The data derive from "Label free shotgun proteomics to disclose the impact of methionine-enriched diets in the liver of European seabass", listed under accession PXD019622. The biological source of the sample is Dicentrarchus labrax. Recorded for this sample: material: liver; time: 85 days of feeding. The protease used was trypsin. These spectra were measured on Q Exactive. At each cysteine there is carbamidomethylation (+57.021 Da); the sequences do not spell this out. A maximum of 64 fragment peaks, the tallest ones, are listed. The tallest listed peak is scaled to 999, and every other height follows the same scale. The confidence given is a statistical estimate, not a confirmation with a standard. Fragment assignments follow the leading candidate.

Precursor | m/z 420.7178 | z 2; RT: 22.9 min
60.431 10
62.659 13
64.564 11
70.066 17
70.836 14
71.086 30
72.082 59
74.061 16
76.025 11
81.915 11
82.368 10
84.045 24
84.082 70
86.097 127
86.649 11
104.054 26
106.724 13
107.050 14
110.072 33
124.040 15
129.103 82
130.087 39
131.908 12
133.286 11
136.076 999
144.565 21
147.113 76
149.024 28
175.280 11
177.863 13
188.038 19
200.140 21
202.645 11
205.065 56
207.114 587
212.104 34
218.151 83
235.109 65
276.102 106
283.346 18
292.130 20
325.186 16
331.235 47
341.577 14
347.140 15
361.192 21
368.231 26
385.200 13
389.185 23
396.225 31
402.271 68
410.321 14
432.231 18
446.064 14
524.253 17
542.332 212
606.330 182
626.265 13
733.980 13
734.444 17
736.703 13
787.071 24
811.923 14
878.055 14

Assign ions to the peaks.
147.113 y1, 218.151 y2, 331.235 y3, 402.271 y4, 606.330 y6, 385.200 y7^2+, 235.109 b2, 292.130 b3, 129.103 y1-H2O, 130.087 y1-NH3, 200.140 y2-H2O, 542.332 y6-CH4SO, 207.114 a2, 205.065 internal GM[Oxidation], 276.102 internal GM[Oxidation]A, 389.185 internal GM[Oxidation]AL, 84.082 Imm-K-NH3, 86.097 Imm-L/I, 104.054 Imm-M, 136.076 Imm-Y

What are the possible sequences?
AYGM[Oxidation]ALAK - 0.99

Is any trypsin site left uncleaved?
Missed sites: 0.

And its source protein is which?
Transketolase (A0A8C4FFB9), residues 351 to 358 (shared; other genes: 15).

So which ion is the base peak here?
The annotation at m/z 136.076 is Imm-Y, which stands for the immonium ion of tyrosine.

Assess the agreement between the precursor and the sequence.
The m/z calculates to 420.7178, so the error is -0.1 ppm.